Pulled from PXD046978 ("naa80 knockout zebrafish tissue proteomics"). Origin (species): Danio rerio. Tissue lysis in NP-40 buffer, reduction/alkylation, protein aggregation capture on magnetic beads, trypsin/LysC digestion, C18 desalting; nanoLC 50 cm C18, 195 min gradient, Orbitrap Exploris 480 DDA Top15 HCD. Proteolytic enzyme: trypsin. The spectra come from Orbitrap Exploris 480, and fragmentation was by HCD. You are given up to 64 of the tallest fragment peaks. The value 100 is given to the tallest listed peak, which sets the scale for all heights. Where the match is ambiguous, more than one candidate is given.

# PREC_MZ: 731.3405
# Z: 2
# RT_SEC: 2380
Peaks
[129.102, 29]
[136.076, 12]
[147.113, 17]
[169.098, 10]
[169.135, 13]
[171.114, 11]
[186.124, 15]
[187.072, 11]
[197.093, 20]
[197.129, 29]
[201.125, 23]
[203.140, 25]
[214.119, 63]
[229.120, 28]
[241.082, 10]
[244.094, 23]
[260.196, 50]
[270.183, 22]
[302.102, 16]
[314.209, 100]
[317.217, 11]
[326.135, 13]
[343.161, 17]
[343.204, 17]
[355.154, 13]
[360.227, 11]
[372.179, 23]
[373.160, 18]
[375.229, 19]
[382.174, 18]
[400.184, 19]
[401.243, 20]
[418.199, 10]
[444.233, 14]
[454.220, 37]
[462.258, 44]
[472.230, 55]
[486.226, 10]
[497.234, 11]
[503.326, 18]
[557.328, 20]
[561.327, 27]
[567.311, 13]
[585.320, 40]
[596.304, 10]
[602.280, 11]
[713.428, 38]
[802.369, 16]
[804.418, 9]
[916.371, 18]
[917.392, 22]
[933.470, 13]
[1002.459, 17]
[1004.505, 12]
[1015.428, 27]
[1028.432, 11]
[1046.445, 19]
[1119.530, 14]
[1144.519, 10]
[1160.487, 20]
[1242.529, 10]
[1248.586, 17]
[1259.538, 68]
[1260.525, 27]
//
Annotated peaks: 203.140 y2, 804.418 y8, 933.470 y9, 1004.505 y10, 1119.530 y11, 1248.586 y12, 214.119 b2, 343.161 b3, 1002.459 b9, 1144.519 b11, 1259.538 b12, 197.093 b2-NH3, 326.135 b3-NH3, 1242.529 b12-NH3, 186.124 a2
Suggested sequence: VNEDAEDKTAADLA
How sure: 99%
Close rivals: n/a
PTMs: none; Chemical formula: C59H96N16O27; Calculated mass: 1460.6631 Da; Matched intensity: 23%; Cleavages seen: 8 of 13; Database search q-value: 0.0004; Taxon: Danio rerio; Precursor neutral mass: 1460.666 Da; Peptide ends: one end was not made by the enzyme; Stretches of unproven order: V1-N2, D7-T9, L13-A14